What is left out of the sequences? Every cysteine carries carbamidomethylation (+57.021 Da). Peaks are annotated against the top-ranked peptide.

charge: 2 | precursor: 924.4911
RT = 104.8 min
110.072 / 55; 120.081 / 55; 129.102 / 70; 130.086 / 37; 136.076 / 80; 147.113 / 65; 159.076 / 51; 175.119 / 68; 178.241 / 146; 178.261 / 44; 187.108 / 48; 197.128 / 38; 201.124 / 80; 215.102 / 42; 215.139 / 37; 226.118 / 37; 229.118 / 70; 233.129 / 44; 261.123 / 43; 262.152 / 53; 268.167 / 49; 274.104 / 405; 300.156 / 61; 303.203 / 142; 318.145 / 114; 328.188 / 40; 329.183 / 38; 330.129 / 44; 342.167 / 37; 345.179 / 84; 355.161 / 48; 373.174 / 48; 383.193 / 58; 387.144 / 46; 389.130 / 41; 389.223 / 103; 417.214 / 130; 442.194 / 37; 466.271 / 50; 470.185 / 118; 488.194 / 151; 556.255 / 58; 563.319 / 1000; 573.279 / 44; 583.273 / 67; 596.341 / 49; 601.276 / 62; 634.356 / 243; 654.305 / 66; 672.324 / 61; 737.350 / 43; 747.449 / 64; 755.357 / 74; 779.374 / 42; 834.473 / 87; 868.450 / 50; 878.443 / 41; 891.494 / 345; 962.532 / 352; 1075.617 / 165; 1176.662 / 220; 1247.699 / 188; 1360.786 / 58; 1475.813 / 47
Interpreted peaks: {"563.32": "y5", "274.10": "b3", "962.53": "y10", "891.49": "y9", "634.36": "y6", "1176.66": "y12", "1247.70": "y13", "1075.62": "y11", "303.20": "y3", "417.21": "int(PYGV)", "470.19": "b5-H2O", "318.15": "int(PYG)", "834.47": "y8", "345.18": "a4", "201.12": "int(SL)", "136.08": "Y immonium", "755.36": "b8-H2O", "129.10": "y1-H2O", "229.12": "int(DL)", "583.27": "b6-H2O", "654.31": "b7-H2O", "147.11": "y1", "747.45": "y7", "300.16": "int(DLA)", "672.32": "b7", "1360.79": "y14", "159.08": "b2", "466.27": "y4", "868.45": "b9-H2O", "355.16": "b4-H2O", "187.11": "int(DV-CO)", "373.17": "b4", "1475.81": "y15", "233.13": "int(PY-CO)", "330.13": "int(DVD)", "261.12": "int(PY)", "215.10": "int(DV)", "328.19": "int(VDL)", "197.13": "int(TL-H2O)", "329.18": "int(LAGS)", "215.14": "int(TL)", "130.09": "y1-NH3"}
First choice: TGDVDLATLAGSLAPYGVK (0.99)
Mods: none; Formula: C82H134N20O28; Backbone bonds with an ion: 16 of 18; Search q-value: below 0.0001; Stretches of unproven order: T1-G2, G17-V18

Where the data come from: Sample source (organism): Moorella thermoacetica ATCC 39073. Experimental condition: strain: ATCC 39073. Proteins were digested with trypsin. Spectra from Orbitrap Fusion Lumos, fragmentation method HCD.